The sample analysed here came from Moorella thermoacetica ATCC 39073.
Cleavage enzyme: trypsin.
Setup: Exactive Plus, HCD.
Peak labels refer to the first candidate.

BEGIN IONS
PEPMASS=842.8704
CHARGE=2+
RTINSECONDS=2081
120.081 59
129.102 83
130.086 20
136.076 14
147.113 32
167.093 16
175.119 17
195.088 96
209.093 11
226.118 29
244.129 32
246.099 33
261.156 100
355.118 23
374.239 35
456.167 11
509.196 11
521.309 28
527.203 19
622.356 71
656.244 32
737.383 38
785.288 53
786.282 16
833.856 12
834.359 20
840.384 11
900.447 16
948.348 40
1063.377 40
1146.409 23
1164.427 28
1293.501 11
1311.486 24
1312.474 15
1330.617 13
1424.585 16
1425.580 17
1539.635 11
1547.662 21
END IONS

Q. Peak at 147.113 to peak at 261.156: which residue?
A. The observed gap, 114.043, agrees with the residue mass of asparagine (N), 114.043.

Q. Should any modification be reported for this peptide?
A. Yes, it carries carbamidomethylation on C3 and deamidation on N9.

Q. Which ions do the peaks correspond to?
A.
immonium F	120.081
y1-H2O	129.102
y1-NH3	130.086
immonium Y	136.076
y1	147.113
a2	167.093
b2	195.088
y2-NH3	244.129
y2	261.156
b3	355.118
y3	374.239
b4	456.167
b5-H2O	509.196
y4	521.309
b5	527.203
y5	622.356
b6	656.244
y6	737.383
b7	785.288
prec-H2O^2	833.856
prec-NH3^2	834.359
y7	900.447
b8	948.348
b9	1063.377
b10-H2O	1146.409
b10	1164.427
b11	1311.486
y11	1330.617
b12	1424.585
b12+i	1425.580
y13	1547.662

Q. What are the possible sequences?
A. HGC(+57.02)TAEEYN(+0.98)TFLNK
Match probability: 99%
Other contenders: none found

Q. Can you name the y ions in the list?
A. y1, y2, y3, y4, y5, y6, y7, y11 and y13.

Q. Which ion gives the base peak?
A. Assignment for m/z 261.156: y2, i.e. the last 2 residues (NK), charge 1+.

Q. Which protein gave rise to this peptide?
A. Adenosylhomocysteinase (ahcY, Q2RKL5), residues 100 to 113; the same sequence is also encoded elsewhere (other genes: 1).

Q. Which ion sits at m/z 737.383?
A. The ion y6 accounts for m/z 737.383: the last 6 residues (NTFLNK), charge 1+.